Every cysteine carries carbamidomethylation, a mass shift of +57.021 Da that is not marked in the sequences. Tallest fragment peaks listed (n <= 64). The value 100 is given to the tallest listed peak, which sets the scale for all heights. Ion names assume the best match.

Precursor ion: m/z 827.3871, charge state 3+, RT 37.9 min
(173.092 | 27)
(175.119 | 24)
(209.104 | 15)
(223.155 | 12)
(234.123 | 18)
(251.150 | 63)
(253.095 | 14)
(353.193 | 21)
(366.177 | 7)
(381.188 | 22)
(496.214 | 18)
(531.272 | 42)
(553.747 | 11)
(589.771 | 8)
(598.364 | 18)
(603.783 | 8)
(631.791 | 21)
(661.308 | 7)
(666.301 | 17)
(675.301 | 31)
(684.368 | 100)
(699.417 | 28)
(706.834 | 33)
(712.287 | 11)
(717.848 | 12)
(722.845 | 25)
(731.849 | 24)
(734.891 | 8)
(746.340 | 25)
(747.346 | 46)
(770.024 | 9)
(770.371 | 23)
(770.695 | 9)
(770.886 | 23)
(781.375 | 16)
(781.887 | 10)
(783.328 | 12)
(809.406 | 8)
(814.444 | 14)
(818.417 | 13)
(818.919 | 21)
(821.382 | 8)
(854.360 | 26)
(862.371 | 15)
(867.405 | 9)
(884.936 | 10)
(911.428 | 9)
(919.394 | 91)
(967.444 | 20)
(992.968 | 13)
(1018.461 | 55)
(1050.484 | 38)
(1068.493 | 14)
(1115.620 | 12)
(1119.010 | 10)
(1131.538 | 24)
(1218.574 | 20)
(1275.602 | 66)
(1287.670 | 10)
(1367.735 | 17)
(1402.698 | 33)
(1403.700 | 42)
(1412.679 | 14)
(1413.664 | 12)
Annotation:
173.092 → b2
175.119 → y1
209.104 → AH internal
253.095 → HD internal
353.193 → a4
381.188 → b4
496.214 → b5
531.272 → y4
631.791 → b13^2
666.301 → b14-H2O^2
675.301 → b14^2
706.834 → y13^2
712.287 → b7
722.845 → b15-H2O^2
731.849 → b15^2
746.340 → y21^3
747.346 → y6
770.024 → y22^3
781.375 → b16^2
783.328 → b8
821.382 → p-H2O^3
854.360 → b9
862.371 → y7
867.405 → b18^2
884.936 → y17^2
919.394 → y8
967.444 → b10
992.968 → y19^2
1018.461 → y9
1050.484 → y20^2
1068.493 → b11
1119.010 → y21^2
1131.538 → y10
1218.574 → y11
1275.602 → y12
Shortlist:
#1 TAAHDTDAALTHGSLVGDSEPMQR | 0.99
Elemental formula: C101H162N32O39S | Monoisotopic mass: 2479.1398 Da | Precursor error: -0.1 ppm | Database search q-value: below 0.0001 | Source protein: Sigma-54 dependent DNA-binding response regulator SasR (sasR, Q1DCW9) | Location: 141-164 | Measured neutral mass: 2479.139 Da | Residues whose order the peaks leave open: T1-A2, T6-D7, S19-E20, P21-Q23

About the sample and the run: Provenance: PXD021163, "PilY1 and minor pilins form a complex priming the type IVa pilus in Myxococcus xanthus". The sample was sourced from Myxococcus xanthus DK 1622. Conditions of this sample: strain: DK1622 derivative. Digestion enzyme: trypsin. Instrument of acquisition: Q Exactive.